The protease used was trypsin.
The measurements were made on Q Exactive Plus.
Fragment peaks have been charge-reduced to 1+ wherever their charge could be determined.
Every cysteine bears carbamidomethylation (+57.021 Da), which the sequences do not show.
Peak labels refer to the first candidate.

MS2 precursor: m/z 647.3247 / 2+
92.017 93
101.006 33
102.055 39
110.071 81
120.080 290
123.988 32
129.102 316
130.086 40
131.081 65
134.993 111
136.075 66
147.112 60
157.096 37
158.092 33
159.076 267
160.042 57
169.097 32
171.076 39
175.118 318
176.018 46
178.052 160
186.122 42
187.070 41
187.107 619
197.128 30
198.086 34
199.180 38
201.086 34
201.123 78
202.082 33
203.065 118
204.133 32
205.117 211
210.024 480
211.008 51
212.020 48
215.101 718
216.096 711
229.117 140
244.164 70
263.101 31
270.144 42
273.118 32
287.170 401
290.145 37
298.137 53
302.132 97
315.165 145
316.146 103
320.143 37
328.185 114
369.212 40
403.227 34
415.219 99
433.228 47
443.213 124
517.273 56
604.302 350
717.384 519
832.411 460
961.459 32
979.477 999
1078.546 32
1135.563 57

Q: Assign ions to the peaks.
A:
m/z 175.118: y1 +R
m/z 290.145: y2 +D
m/z 403.227: y3 +L
m/z 517.273: y4 +N
m/z 604.302: y5 +S
m/z 717.384: y6 +I
m/z 832.411: y7 +D
m/z 979.477: y8 +F
m/z 1078.546: y9 +V
m/z 1135.563: y10 +G
m/z 159.076: b2 +TG
m/z 216.096: b3 +G
m/z 315.165: b4 +V
m/z 158.092: y1-NH3
m/z 273.118: y2-NH3
m/z 198.086: b3-H2O
m/z 131.081: a2
m/z 287.170: a4
m/z 129.102: int. GV-CO
m/z 157.096: int. GV
m/z 201.123: int. IS
m/z 202.082: int. SN
m/z 229.117: int. DI
m/z 263.101: int. FD
m/z 298.137: int. DIS-H2O
m/z 316.146: int. DIS
m/z 120.080: F immonium

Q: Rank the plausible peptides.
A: TGGVFDISNLDR (high, 99%)

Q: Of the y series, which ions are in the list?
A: y1, y2, y3, y4, y5, y6, y7, y8, y9 and y10.